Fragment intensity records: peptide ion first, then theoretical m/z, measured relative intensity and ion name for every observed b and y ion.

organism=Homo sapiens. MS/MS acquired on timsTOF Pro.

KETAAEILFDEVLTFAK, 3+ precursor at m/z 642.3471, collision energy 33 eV
365.2183 (I=77) [y3]
430.2296 (I=52) [b4]
466.2660 (I=71) [y4]
502.2766 (I=10) [b9++]
579.3501 (I=100) [y5]
630.3093 (I=56) [b6]
678.4185 (I=53) [y6]
743.3934 (I=45) [b7]
807.4611 (I=81) [y7]
856.4775 (I=68) [b8]
922.4880 (I=56) [y8]
1069.5564 (I=60) [y9]

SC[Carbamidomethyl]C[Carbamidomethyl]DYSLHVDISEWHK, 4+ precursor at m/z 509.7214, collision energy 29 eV
248.0699 (I=64) [b2]
284.1717 (I=28) [y2]
470.2510 (I=44) [y3]
575.7856 (I=100) [y9++]
599.2936 (I=54) [y4]
619.2343 (I=49) [b10++]
632.3276 (I=96) [y10++]
675.8437 (I=65) [y11++]
686.1909 (I=6) [b5]
686.3256 (I=62) [y5]
757.3754 (I=81) [y12++]
799.4097 (I=56) [y6]
886.3069 (I=20) [b7]
914.4366 (I=72) [y7]
1013.5051 (I=33) [y8]
1150.5640 (I=31) [y9]

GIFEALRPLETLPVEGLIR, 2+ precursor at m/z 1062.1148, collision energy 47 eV
458.3085 (I=100) [y4]
518.2609 (I=39) [b5]
783.4723 (I=23) [y7]
997.5829 (I=39) [b9]
997.6041 (I=34) [y9]
1227.6732 (I=28) [b11]

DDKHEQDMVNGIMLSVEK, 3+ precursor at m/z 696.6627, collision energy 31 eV
434.6752 (I=74) [b7++]
462.2558 (I=49) [y4]
500.1955 (I=97) [b8++]
575.3399 (I=46) [y5]
606.7511 (I=83) [b10++]
625.2576 (I=29) [b5]
635.2618 (I=46) [b11++]
691.8039 (I=12) [b12++]
706.3804 (I=100) [y6]
757.3242 (I=62) [b13++]
819.4645 (I=34) [y7]
868.3431 (I=25) [b7]
876.4859 (I=53) [y8]
990.5289 (I=35) [y9]
999.3836 (I=48) [b8]
1098.4520 (I=36) [b9]

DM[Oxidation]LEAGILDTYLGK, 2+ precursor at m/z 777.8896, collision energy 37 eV
263.0696 (I=82) [b2]
376.1537 (I=98) [b3]
480.2816 (I=88) [y4]
505.1963 (I=89) [b4]
576.2334 (I=43) [b5]
581.3293 (I=72) [y5]
633.2549 (I=52) [b6]
696.3563 (I=52) [y6]
809.4404 (I=87) [y7]
922.5244 (I=24) [y8]
979.5459 (I=100) [y9]
1050.5830 (I=47) [y10]
1179.6256 (I=50) [y11]
1292.7096 (I=51) [y12]
1351.6450 (I=43) [b12]

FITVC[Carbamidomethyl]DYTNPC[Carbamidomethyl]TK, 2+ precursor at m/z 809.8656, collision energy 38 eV
362.2074 (I=56) [b3]
505.2439 (I=100) [y4]
619.2868 (I=19) [y5]
621.3065 (I=37) [b5]
720.3345 (I=13) [y6]
883.3978 (I=19) [y7]
899.3968 (I=39) [b7]
998.4247 (I=63) [y8]
1000.4445 (I=41) [b8]
1158.4554 (I=11) [y9]
1257.5238 (I=34) [y10]
1358.5715 (I=32) [y11]

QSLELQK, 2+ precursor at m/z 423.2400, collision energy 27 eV
216.0979 (I=100) [b2]
388.2554 (I=54) [y3]
458.2245 (I=89) [b4]
517.2980 (I=56) [y4]
571.3086 (I=60) [b5]
630.3821 (I=37) [y5]
717.4141 (I=47) [y6]

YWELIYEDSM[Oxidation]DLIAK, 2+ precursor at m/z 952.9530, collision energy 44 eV
350.1499 (I=100) [b2]
444.3181 (I=36) [y4]
479.1925 (I=50) [b3]
592.2766 (I=57) [b4]
705.3607 (I=19) [b5]
706.3804 (I=25) [y6]
793.4124 (I=28) [y7]
868.4240 (I=8) [b6]
908.4393 (I=38) [y8]
1037.4819 (I=43) [y9]
1200.5453 (I=32) [y10]
1313.6294 (I=25) [y11]
1426.7134 (I=26) [y12]
1555.7560 (I=18) [y13]

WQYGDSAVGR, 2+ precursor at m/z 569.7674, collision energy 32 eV
315.1452 (I=41) [b2]
402.2459 (I=3) [y4]
478.2085 (I=22) [b3]
489.2780 (I=75) [y5]
604.3049 (I=36) [y6]
661.3264 (I=42) [y7]
824.3897 (I=100) [y8]
952.4483 (I=35) [y9]